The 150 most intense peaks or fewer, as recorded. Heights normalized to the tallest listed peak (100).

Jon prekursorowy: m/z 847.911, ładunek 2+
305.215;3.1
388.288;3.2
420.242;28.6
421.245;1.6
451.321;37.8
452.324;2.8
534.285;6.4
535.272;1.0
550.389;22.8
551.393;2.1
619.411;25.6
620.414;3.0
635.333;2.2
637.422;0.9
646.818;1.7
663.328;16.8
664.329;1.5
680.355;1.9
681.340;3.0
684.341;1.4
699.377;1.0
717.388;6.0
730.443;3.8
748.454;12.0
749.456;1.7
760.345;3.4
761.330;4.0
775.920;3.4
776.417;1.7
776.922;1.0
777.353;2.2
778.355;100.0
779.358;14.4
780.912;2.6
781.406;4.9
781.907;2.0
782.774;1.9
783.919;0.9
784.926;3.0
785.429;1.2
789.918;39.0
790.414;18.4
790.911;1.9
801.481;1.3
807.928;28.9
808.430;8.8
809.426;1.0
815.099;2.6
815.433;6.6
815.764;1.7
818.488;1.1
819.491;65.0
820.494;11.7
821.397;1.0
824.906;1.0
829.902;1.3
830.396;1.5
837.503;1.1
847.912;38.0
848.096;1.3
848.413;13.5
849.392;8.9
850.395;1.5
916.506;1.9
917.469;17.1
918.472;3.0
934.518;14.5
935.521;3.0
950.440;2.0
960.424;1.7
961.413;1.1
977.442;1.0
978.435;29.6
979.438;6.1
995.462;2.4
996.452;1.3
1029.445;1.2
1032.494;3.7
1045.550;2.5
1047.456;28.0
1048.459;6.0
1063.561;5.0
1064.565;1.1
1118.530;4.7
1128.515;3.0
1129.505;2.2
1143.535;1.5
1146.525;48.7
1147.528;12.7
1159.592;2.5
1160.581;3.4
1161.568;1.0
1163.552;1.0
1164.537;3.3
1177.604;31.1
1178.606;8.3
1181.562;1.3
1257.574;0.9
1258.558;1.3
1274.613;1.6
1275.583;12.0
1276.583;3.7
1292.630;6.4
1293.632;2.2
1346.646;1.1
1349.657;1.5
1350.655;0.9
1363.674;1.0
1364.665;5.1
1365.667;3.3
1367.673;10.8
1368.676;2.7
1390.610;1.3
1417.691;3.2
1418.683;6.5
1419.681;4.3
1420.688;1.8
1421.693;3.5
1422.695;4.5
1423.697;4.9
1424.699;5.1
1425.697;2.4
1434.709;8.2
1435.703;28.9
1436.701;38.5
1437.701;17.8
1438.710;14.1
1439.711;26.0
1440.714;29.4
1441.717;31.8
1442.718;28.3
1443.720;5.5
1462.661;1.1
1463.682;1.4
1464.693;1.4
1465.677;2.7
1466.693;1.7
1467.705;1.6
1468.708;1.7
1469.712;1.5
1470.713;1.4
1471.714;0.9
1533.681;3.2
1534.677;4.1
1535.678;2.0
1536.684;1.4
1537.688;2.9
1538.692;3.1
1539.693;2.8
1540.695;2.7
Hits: {"[TMTpro]-DNEDAES[Phospho]VK[TMTpro]": 0.99}
Modified residues: a TMTpro tag on the N-terminus, phosphorylation on S7 and a TMTpro tag on K9; Elemental formula: C55[13C]14H114N13[15N]4O29P; Intensity explained: 55%
Annotation: 305.215 [intact tag] | 420.242 [b1] | 421.245 [b1 isotope] | 451.321 [y1] | 452.324 [y1 isotope] | 534.285 [b2] | 550.389 [y2] | 551.393 [y2 isotope] | 619.411 [y3-H3PO4] | 620.414 [y3-H3PO4 isotope] | 635.333 [a3] | 663.328 [b3] | 664.329 [b3 isotope] | 699.377 [y3-H2O] | 717.388 [y3] | 748.454 [y4-H3PO4] | 749.456 [y4-H3PO4 isotope] | 760.345 [b4-H2O] | 761.330 [b4-NH3] | 778.355 [b4] | 779.358 [b4 isotope] | 819.491 [y5-H3PO4] | 820.494 [y5-H3PO4 isotope] | 847.912 [precursor++] | 848.413 [precursor++ isotope] | 917.469 [y5] | 918.472 [y5 isotope] | 934.518 [y6-H3PO4] | 935.521 [y6-H3PO4 isotope] | 950.440 [a6] | 960.424 [b6-H2O] | 961.413 [b6-NH3] | 978.435 [b6] | 979.438 [b6 isotope] | 1032.494 [y6] | 1047.456 [b7-H3PO4] | 1048.459 [b7-H3PO4 isotope] | 1063.561 [y7-H3PO4] | 1064.565 [y7-H3PO4 isotope] | 1143.535 [y7-H2O] | 1146.525 [b8-H3PO4] | 1147.528 [b8-H3PO4 isotope] | 1177.604 [y8-H3PO4] | 1178.606 [y8-H3PO4 isotope] | 1257.574 [y8-H2O] | 1258.558 [y8-NH3] | 1275.583 [y8] | 1276.583 [y8 isotope]

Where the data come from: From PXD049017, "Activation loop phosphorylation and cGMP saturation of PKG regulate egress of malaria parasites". Derived from Plasmodium falciparum 3D7. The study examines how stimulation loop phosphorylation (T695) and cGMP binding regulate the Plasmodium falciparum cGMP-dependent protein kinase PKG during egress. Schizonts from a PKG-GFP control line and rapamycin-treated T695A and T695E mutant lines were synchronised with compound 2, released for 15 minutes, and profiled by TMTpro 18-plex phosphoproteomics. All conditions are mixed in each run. Recorded for this sample: strain: 3D7; material: schizonts; treatment: compound 2 for 2 h then washout for 15 min; extract: phosphopeptides (SMOAC TiO2 and Fe-NTA), high pH reversed-phase fraction; tmt mix: PKG-GFP control, pkg T695A and pkg T695E lines (rapamycin treated), 3 biological x 2 technical replicates; fraction: 4. The peptides come from proteins digested with trypsin. MS instrument: Orbitrap Eclipse | fragmentation: CID.